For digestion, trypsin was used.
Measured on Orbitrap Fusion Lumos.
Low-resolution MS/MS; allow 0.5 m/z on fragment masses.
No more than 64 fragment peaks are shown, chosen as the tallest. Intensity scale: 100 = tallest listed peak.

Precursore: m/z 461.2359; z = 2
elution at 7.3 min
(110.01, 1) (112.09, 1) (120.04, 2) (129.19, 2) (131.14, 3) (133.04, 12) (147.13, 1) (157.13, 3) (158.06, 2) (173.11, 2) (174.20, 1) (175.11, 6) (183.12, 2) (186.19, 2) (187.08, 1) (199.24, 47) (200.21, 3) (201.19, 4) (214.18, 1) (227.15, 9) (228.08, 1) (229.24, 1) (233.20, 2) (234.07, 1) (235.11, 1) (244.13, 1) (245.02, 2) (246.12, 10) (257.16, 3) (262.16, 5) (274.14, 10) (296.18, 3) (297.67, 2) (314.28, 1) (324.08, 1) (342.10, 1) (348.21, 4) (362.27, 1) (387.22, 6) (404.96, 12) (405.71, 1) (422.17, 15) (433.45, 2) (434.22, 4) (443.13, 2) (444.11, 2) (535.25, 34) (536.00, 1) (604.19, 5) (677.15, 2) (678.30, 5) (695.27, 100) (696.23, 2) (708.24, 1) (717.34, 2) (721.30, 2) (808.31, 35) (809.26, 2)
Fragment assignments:
175.11,y1
262.16,y2
422.17,y3
535.25,y4
695.27,y5
348.21,y5^2
808.31,y6
404.96,y6^2
227.15,b2
387.22,b3
157.13,y1-H2O
678.30,y5-NH3
199.24,a2
696.23,y5+i
809.26,y6+i
First choice: ILC(+57.02)LC(+57.02)SR - 99%
PTMs: carbamidomethylation on C3 and carbamidomethylation on C5; Chemical formula: C37H68N12O11S2; Theoretical neutral mass: 920.4572 Da; Precursor mass error: +0.1 ppm; Cleavages seen: 6 of 6; Neutral mass: 920.457 Da; Residues whose order the peaks leave open: none